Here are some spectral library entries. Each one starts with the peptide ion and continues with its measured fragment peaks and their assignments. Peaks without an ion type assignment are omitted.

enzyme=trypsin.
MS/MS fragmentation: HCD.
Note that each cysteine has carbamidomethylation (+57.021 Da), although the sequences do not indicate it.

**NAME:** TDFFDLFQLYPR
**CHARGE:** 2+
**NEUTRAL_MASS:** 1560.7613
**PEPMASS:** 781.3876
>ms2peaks
120.0811/100 [imm. F]
136.0757/18 [imm. Y]
175.1176/9 [y1+]
189.0876/8 [a2+]
217.0820/47 [b2+]
235.1073/4 [internal DF-CO]
263.1023/5 [internal DF]
272.1713/49 [y2+]
346.1377/5 [b3-H2O+]
364.1516/27 [b3+]
410.1700/23 [internal DFF]
435.2346/38 [y3+]
548.3191/17 [y4+]
676.3763/39 [y5+]
823.4476/71 [y6+]
936.5292/40 [y7+]
1051.5593/70 [y8+]
1198.6274/51 [y9+]
Match probability: 99%